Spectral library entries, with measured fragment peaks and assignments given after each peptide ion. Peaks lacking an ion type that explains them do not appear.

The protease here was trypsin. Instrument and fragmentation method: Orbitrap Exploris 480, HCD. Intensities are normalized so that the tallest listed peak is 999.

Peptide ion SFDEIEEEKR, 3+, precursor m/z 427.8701
(120.081 435)(imm. F) (175.119 266)(y_1) (207.113 999)(a_2) (215.139 121)(internal EI-CO) (217.082 210)(internal DE-CO) (235.108 97)(b_2) (243.134 52)(internal EI) (245.077 303)(internal DE)
(263.103 53)(internal FD) (303.214 193)(y_2) (336.670 54)(y_5-H2O++) (402.217 106)(y_6++) (432.257 102)(y_3) (457.733 80)(y_7-H2O++) (524.251 97)(y_8++) (561.299 225)(y_4)
(672.331 85)(y_5-H2O) (690.342 569)(y_5) (803.425 257)(y_6)
Confidence: 0.99

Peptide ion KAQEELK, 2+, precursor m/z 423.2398
(129.102 999)(y_1-H2O) (130.086 355)(y_1-NH3) (147.113 516)(y_1) (182.129 31)(b_2-H2O) (183.113 43)(b_2-NH3) (200.103 110)(internal AQ) (200.139 51)(b_2) (241.082 40)(internal EE-H2O)
(242.186 32)(y_2-H2O) (258.109 50)(internal QE) (259.093 56)(internal EE) (260.197 379)(y_2) (310.187 30)(b_3-H2O) (311.171 80)(b_3-NH3) (328.198 35)(b_3) (329.146 80)(internal AQE)
(354.165 17)(internal EEL-H2O) (369.140 29)(internal QEE-H2O) (371.229 73)(y_3-H2O) (372.176 27)(internal EEL) (387.151 128)(internal QEE) (389.239 66)(y_3) (414.727 271)(prec-NH3++) (439.228 39)(b_4-H2O)
(440.211 71)(b_4-NH3) (457.241 61)(b_4) (458.188 153)(internal AQEE) (500.235 30)(internal QEEL) (500.276 43)(y_4-H2O) (518.282 113)(y_4) (558.289 37)(a_5) (568.272 59)(b_5-H2O)
(569.256 150)(b_5-NH3) (586.282 192)(b_5) (628.329 83)(y_5-H2O) (629.313 149)(y_5-NH3) (646.341 207)(y_5) (671.372 58)(a_6) (681.357 51)(b_6-H2O) (682.339 65)(b_6-NH3)
(699.365 84)(b_6) (717.377 834)(y_6)
Confidence: 0.99

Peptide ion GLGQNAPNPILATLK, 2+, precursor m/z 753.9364
(129.102 698)(y_1-H2O) (130.086 181)(y_1-NH3) (143.118 389)(a_2) (147.113 414)(y_1) (171.113 264)(b_2) (200.139 120)(a_3) (228.135 376)(b_3) (356.193 137)(b_4)
(432.282 168)(y_4) (453.210 101)(b_5-NH3) (524.247 144)(b_6-NH3) (545.367 150)(y_5) (966.598 999)(y_9) (1037.635 209)(y_10) (1151.685 212)(y_11)
Confidence: 0.99

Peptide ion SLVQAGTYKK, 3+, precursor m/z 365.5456
(129.102 959)(y_1-H2O) (130.086 223)(y_1-NH3) (136.076 615)(imm. Y) (147.113 371)(y_1) (173.128 999)(a_2) (201.123 527)(b_2) (275.208 90)(y_2) (389.215 139)(y_7-H2O++)
(389.709 175)(y_7-NH3++) (596.341 113)(y_5) (667.377 340)(y_6) (778.411 121)(y_7-NH3) (795.431 70)(y_7)
Confidence: 0.99